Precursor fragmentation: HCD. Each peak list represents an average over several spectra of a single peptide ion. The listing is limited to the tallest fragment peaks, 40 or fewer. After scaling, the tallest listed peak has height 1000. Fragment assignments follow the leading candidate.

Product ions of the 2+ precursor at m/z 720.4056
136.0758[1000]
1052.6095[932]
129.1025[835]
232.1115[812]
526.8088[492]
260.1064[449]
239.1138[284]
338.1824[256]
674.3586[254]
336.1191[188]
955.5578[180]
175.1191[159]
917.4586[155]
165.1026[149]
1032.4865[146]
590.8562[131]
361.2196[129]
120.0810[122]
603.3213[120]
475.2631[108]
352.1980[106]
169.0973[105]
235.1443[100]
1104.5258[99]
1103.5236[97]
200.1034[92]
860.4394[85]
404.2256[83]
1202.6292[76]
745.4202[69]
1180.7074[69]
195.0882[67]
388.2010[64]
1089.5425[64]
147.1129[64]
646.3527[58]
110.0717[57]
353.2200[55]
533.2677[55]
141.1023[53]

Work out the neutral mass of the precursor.
The neutral mass is 1438.797 Da, from (m/z − 1.00728) × 2.

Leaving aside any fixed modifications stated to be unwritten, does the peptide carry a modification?
Yes. Mods: carbamidomethylation on C1.

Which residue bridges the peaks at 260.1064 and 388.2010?
Peak-to-peak difference 128.0946; matches lysine (K), residue mass 128.0950.

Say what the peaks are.
175.1191: y1+ +R, 361.2196: y3+ +VS, 533.2677: y5+ +GD, 646.3527: y6+ +I, 745.4202: y7+ +V, 955.5578: y9+ +PI, 1052.6095: y10+ +P, 526.8088: y10++, 1180.7074: y11+ +K, 590.8562: y11++, 260.1064: b2+ +C[Carbamidomethyl]V, 388.2010: b3+ +K, 232.1115: a2+

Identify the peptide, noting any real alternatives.
C[Carbamidomethyl]VKPPIVIGDVSR [99%]

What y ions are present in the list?
y1, y3, y5, y6, y7, y9, y10 and y11.

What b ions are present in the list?
b2 and b3.

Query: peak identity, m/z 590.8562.
You are looking at y11++ at m/z 590.8562, which corresponds to the last 11 residues (KPPIVIGDVSR), charge 2+.